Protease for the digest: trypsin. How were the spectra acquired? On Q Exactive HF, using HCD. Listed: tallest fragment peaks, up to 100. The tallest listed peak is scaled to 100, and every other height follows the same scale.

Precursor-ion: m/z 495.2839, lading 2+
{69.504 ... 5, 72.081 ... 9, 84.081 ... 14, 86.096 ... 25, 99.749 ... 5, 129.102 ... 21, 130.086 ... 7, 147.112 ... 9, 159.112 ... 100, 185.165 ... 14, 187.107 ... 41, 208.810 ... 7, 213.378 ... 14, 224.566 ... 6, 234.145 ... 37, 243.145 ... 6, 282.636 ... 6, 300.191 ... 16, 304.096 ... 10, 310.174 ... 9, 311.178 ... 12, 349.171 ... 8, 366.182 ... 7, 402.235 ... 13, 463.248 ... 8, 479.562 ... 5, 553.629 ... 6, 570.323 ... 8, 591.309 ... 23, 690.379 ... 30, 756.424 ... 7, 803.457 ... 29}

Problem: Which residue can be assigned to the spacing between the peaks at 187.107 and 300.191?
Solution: Spacing 113.084 -> leucine or isoleucine (L/I), residue mass 113.084.

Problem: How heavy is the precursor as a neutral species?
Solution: 988.553 Da, found by subtracting 1.00728 from the m/z and multiplying the difference by 2.

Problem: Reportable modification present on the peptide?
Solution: None.

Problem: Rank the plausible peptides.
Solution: SVLVNKDSK
Chance of being right: 0.99

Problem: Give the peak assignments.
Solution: a(2) (159.112), b(2) (187.107), y(2) (234.145), y(6) (690.379), y(7) (803.457), imm. L/I (86.096), y(5) (591.309), y(1)-H2O (129.102), b(3) (300.191), imm. K-NH3 (84.081), y(7) 2+ (402.235), y(1) (147.112), imm. V (72.081), y(3) (349.171), b(7) (756.424), y(1)-NH3 (130.086), internal NK (243.145)

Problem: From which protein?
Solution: Succinate--CoA ligase [ADP-forming] subunit alpha (sucD, A0A1H4RTW8, Maribacter dokdonensis), residues 2 to 10 (shared; other genes: 1).

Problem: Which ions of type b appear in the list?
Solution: b2, b3 and b7.